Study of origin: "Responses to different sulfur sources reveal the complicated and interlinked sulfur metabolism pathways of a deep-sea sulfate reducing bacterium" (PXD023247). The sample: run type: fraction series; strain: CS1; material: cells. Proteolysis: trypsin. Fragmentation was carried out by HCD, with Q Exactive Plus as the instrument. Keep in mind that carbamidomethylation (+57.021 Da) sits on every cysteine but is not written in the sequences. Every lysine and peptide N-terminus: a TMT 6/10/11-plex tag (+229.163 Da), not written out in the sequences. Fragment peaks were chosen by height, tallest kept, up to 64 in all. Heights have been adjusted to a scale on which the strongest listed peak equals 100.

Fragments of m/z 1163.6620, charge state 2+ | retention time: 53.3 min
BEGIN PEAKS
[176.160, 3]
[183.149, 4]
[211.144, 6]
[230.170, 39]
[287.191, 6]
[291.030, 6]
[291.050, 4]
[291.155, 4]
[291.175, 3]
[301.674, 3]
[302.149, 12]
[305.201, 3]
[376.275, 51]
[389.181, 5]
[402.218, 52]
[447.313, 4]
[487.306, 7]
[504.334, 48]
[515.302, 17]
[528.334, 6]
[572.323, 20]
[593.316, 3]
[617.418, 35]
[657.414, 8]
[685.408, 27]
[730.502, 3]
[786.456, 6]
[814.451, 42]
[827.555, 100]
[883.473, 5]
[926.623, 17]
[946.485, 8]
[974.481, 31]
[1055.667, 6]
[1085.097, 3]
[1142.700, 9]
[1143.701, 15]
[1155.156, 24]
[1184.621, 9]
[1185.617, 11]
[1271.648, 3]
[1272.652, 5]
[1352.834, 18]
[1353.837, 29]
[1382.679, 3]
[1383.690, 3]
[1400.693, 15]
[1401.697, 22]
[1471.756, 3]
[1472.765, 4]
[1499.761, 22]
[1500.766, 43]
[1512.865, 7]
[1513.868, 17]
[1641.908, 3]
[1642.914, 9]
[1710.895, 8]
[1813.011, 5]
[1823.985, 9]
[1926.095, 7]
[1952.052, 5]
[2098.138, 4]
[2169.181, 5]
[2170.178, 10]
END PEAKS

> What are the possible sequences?
GDLGLECPLSEVPIIQK (very high, 99%)

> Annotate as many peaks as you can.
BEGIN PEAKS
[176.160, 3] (unassigned)
[183.149, 4] (int PL-CO)
[211.144, 6] (int PL)
[230.170, 39] (intact tag)
[287.191, 6] (b1)
[291.030, 6] (unassigned)
[291.050, 4] (unassigned)
[291.155, 4] (unassigned)
[291.175, 3] (unassigned)
[301.674, 3] (unassigned)
[302.149, 12] (unassigned)
[305.201, 3] (unassigned)
[376.275, 51] (y1)
[389.181, 5] (unassigned)
[402.218, 52] (b2)
[447.313, 4] (unassigned)
[487.306, 7] (a3)
[504.334, 48] (y2)
[515.302, 17] (b3)
[528.334, 6] (unassigned)
[572.323, 20] (b4)
[593.316, 3] (unassigned)
[617.418, 35] (y3)
[657.414, 8] (a5)
[685.408, 27] (b5)
[730.502, 3] (y4)
[786.456, 6] (a6)
[814.451, 42] (b6)
[827.555, 100] (y5)
[883.473, 5] (unassigned)
[926.623, 17] (y6)
[946.485, 8] (a7)
[974.481, 31] (b7)
[1055.667, 6] (y7)
[1085.097, 3] (unassigned)
[1142.700, 9] (y8)
[1143.701, 15] (unassigned)
[1155.156, 24] (unassigned)
[1184.621, 9] (b9)
[1185.617, 11] (b9 iso1)
[1271.648, 3] (b10)
[1272.652, 5] (unassigned)
[1352.834, 18] (y10)
[1353.837, 29] (y10 iso1)
[1382.679, 3] (b11-H2O)
[1383.690, 3] (b11-H2O iso1)
[1400.693, 15] (b11)
[1401.697, 22] (b11 iso1)
[1471.756, 3] (a12)
[1472.765, 4] (a12 iso1)
[1499.761, 22] (b12)
[1500.766, 43] (unassigned)
[1512.865, 7] (y11)
[1513.868, 17] (unassigned)
[1641.908, 3] (y12)
[1642.914, 9] (unassigned)
[1710.895, 8] (unassigned)
[1813.011, 5] (unassigned)
[1823.985, 9] (unassigned)
[1926.095, 7] (unassigned)
[1952.052, 5] (unassigned)
[2098.138, 4] (unassigned)
[2169.181, 5] (unassigned)
[2170.178, 10] (unassigned)
END PEAKS